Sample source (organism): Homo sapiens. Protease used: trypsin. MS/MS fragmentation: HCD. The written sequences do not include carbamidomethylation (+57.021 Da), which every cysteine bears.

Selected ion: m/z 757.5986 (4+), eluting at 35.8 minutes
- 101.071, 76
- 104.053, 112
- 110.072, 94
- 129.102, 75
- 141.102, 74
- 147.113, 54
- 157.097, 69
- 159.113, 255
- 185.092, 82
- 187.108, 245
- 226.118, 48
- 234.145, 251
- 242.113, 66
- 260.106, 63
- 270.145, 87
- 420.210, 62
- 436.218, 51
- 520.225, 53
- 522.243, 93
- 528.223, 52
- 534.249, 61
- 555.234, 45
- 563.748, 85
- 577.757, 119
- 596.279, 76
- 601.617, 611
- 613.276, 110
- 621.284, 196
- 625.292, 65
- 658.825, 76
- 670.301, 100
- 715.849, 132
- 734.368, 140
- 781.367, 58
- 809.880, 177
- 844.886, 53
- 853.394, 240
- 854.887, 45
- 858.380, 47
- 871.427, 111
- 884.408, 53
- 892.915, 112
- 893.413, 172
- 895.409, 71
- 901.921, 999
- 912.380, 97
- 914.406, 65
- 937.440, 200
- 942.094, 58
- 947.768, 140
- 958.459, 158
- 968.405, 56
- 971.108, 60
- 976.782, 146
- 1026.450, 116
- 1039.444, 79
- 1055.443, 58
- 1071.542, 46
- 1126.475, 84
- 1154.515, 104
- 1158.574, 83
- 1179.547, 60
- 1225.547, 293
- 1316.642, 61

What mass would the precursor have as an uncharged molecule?
3026.365 Da, i.e. (m/z − 1.00728) × 4.

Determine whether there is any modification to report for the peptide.
No, there is none to report.

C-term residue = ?
Lysine (K).

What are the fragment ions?
101.07 immonium Q
104.05 immonium M
110.07 immonium H
129.10 y1-H2O+
147.11 y1+
157.10 PS-CO internal
159.11 a2+
185.09 PS internal
187.11 b2+
226.12 PQ internal
234.15 y2+
242.11 PSG internal
260.11 QM internal
270.15 b3-H2O+
420.21 y4+
436.22 y8++
534.25 y5+
577.76 b10++
601.62 y18+++
613.28 b11++
621.28 y6+
625.29 y19+++
658.83 y13++
670.30 b6+
715.85 y14++
734.37 y7+
781.37 y15++
809.88 y16++
844.89 y17-NH3++
853.39 y17++
871.43 y8+
892.92 y18-H2O++
893.41 y18-NH3++
895.41 b8+
901.92 y18++
937.44 y19++
947.77 y27+++
958.46 y9+
976.78 y28+++
1026.45 b9+
1071.54 y10+
1154.52 b10+
1158.57 y11+
1179.55 y23++
1225.55 b11+
1316.64 y13+

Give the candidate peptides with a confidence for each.
- VSTMNHPQMQAPSGMNGTSLSHLSNGESK (0.99)

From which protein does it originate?
Trinucleotide repeat-containing gene 6A protein (TNRC6A, Q8NDV7), residues 485 to 513.

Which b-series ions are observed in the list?
b2, b6, b8, b9, b10 and b11.